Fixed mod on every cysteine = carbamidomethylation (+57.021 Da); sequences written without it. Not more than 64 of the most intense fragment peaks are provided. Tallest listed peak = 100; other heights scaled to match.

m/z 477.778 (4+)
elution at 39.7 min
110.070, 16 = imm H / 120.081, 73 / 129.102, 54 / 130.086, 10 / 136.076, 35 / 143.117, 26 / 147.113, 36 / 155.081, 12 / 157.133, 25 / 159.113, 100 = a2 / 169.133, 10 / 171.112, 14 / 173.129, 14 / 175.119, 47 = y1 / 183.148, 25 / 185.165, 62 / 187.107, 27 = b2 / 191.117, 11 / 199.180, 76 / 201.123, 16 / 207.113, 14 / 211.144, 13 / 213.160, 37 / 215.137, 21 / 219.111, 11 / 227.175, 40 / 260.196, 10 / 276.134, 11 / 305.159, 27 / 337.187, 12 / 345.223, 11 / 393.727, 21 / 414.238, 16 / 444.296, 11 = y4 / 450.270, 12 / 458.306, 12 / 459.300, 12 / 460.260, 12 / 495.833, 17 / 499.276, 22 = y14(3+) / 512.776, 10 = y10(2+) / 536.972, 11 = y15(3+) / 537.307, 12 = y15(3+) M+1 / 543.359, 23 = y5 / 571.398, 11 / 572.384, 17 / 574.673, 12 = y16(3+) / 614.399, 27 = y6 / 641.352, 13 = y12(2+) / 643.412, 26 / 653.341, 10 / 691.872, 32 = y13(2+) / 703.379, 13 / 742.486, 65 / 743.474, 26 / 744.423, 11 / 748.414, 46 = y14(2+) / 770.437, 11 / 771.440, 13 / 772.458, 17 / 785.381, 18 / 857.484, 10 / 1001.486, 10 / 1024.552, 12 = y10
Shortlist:
  SVLLLTEKDASHAVGVLR (99%)
PTMs: none
Calculated monoisotopic mass: 1907.0840 Da
Explained intensity: 28%
Bonds covered: 10 of 17
Measured neutral mass: 1907.083 Da
Stretches of unproven order: S1-V2, E7-K8, D9-H12, G15-L17

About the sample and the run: The sample: run type: standard. How were the ions fragmented? By HCD. No biological sample was used; the peptides were synthesised.